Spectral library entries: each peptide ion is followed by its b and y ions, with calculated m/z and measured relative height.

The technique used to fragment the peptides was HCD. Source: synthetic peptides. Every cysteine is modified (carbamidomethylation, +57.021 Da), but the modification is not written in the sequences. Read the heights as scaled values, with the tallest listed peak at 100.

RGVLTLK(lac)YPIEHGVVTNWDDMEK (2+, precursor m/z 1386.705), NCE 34
147.113; I=54 [y1]
276.155; I=27 [y2]
407.196; I=100 [y3]
522.223; I=82 [y4]
637.250; I=21 [y5]
823.329; I=55 [y6]
937.372; I=34 [y7]
1038.420; I=53 [y8]
1137.488; I=29 [y9]

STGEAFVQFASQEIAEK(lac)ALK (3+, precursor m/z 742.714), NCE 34
147.113; I=39 [y1]
189.087; I=22 [b2]
260.197; I=17 [y2]
331.234; I=15 [y3]
375.151; I=10 [b4]
446.188; I=8 [b5]
531.350; I=32 [y4]
593.257; I=15 [b6]
660.393; I=36 [y5]
692.325; I=15 [b7]
731.430; I=100 [y6]
820.384; I=24 [b8]
844.514; I=70 [y7]
967.452; I=24 [b9]
973.556; I=43 [y8]
1101.615; I=19 [y9]
1188.647; I=48 [y10]
1259.684; I=16 [y11]
1406.753; I=9 [y12]

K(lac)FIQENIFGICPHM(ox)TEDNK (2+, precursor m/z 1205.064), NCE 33
261.156; I=26 [y2]
348.192; I=100 [b2]
461.276; I=61 [b3]
589.334; I=22 [b4]
606.273; I=17 [y5]
718.377; I=19 [b5]
753.308; I=18 [y6]
832.420; I=13 [b6]
945.504; I=13 [b7]
987.420; I=36 [y8]

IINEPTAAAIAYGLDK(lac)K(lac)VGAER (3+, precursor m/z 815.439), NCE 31
175.119; I=100 [y1]
188.103; I=4 [y3 2+]
227.175; I=15 [b2]
266.148; I=6 [y5 2+]
304.162; I=26 [y2]
366.206; I=2 [y6 2+]
375.199; I=6 [y3]
432.220; I=50 [y4]
470.261; I=25 [b4]
531.289; I=23 [y5]
567.314; I=2 [b5]
580.320; I=5 [y9 2+]
668.361; I=1 [b6]
731.405; I=69 [y6]
782.422; I=6 [y13 2+]
810.436; I=17 [b8]
853.460; I=3 [y15 2+]
881.473; I=21 [b9]
931.521; I=10 [y7]
939.502; I=3 [y17 2+]
1046.548; I=63 [y8]
1065.594; I=15 [b11]
1159.632; I=41 [y9]
1216.653; I=35 [y10]
1285.679; I=4 [b13]
1379.717; I=18 [y11]
1450.754; I=11 [y12]
1513.790; I=6 [b15]

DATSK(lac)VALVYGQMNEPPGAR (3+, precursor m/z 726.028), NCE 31
175.119; I=100 [y1]
187.071; I=13 [b2]
246.156; I=6 [y2]
249.145; I=19 [y5 2+]
288.119; I=8 [b3]
303.178; I=16 [y3]
373.190; I=1 [b7 2+]
375.151; I=10 [b4]
400.230; I=31 [y4]
479.266; I=8 [b9 2+]
497.283; I=72 [y5]
500.237; I=1 [y9 2+]
589.309; I=8 [b11 2+]
626.326; I=23 [y6]
653.338; I=4 [b12 2+]
674.336; I=3 [b6]
740.369; I=32 [y7]
745.373; I=11 [b7]
801.409; I=3 [y15 2+]
858.457; I=8 [b8]
871.409; I=26 [y8]
888.927; I=2 [b16 2+]
901.467; I=2 [y16 2+]
957.525; I=10 [b9]
999.468; I=4 [y9]
1056.489; I=10 [y10]
1177.610; I=18 [b11]
1219.552; I=4 [y11]
1431.705; I=1 [y13]